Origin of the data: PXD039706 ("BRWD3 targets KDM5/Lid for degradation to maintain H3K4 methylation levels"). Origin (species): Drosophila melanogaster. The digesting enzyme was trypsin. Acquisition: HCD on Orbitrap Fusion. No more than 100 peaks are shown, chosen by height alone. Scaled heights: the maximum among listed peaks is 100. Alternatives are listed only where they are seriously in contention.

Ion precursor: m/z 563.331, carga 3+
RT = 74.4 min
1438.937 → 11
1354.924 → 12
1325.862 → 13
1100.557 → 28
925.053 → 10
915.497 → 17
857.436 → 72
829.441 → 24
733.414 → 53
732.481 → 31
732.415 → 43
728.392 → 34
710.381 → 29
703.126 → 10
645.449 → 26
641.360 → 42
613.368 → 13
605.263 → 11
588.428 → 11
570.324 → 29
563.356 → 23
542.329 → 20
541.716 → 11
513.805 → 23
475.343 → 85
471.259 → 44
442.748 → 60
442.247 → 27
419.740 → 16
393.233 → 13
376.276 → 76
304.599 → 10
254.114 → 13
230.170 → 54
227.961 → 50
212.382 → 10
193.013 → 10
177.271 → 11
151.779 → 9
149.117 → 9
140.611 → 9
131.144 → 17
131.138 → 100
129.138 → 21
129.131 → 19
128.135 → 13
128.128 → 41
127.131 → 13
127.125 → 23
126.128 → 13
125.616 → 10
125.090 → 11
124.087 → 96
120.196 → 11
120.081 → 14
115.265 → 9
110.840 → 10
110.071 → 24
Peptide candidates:
1. (+229.16)-GPWASEVSGLVK(+229.16), 50%
2. (+229.16)-GPWASEVSGIVK(+229.16), 50%
Measured neutral mass: 1686.971 Da
Identified fragments for the leading candidate: 131.138 = tag reporter, 475.343 = y2, 376.276 = y1, 857.436 = b6, 230.170 = cleaved tag, 641.360 = b4, 128.128 = tag reporter, 728.392 = b5, 732.481 = y5, 570.324 = b3, 710.381 = b5-H2O, 1100.557 = b9, 645.449 = y4, 829.441 = a6, 127.125 = tag reporter, 129.138 = tag reporter, 542.329 = a3, 129.131 = tag reporter, 131.144 = tag reporter, 126.128 = tag reporter, 613.368 = a4, 127.131 = tag reporter, 128.135 = tag reporter, 588.428 = y3